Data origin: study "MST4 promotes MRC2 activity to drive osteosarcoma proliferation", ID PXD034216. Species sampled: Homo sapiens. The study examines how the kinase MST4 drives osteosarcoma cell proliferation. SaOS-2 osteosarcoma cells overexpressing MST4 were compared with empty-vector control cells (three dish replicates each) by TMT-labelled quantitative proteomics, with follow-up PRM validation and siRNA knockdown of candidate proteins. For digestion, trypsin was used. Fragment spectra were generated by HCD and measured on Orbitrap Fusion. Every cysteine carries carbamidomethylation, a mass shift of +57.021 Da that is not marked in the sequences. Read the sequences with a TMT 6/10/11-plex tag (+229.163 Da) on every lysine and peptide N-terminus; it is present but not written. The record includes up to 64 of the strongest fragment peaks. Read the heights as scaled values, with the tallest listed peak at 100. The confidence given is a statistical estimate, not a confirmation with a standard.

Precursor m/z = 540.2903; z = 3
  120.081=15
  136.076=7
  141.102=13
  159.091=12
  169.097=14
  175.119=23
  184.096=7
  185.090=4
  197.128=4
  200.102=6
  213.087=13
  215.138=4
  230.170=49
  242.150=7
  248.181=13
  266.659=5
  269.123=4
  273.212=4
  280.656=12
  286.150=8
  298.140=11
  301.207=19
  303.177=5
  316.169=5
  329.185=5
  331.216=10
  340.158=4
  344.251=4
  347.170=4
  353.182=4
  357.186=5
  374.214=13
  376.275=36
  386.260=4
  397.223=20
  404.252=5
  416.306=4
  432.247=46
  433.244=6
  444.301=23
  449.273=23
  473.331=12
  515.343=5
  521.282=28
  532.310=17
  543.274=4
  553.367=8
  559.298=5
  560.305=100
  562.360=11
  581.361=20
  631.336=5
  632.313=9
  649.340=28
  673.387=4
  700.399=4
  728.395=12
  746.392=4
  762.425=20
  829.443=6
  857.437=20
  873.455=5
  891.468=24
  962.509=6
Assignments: 175.119 -> y1, 303.177 -> y2, 374.214 -> y3, 521.282 -> y4, 649.340 -> y5, 762.425 -> y6, 891.468 -> y7, 962.509 -> y8, 301.207 -> b1, 432.247 -> b2, 560.305 -> b3, 728.395 -> b5, 857.437 -> b6, 286.150 -> y2-NH3, 357.186 -> y3-NH3, 632.313 -> y5-NH3, 873.455 -> y7-H2O, 543.274 -> b3-NH3, 273.212 -> a1, 404.252 -> a2, 532.310 -> a3, 700.399 -> a5, 829.443 -> a6, 141.102 -> internal-PA-CO, 169.097 -> internal-PA, 200.102 -> internal-AQ, 242.150 -> internal-IQ, 298.140 -> internal-PAE, 347.170 -> internal-QFA, 120.081 -> imm F, 230.170 -> intact tag
Best hit: AMQPAEIQFAQR (confidence 0.99)
Chemical formula: C68[13C]4H116N19[15N]O20S; Calculated monoisotopic mass: 1617.8500 Da; Cleavages seen: 11 of 11; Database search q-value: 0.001; Protein: Ribosomal RNA processing protein 1 homolog B (RRP1B, Q14684); Protein positions: 4-15; Taxon: Homo sapiens; Measured neutral mass: 1617.849 Da; Cleavage: one end was not made by the enzyme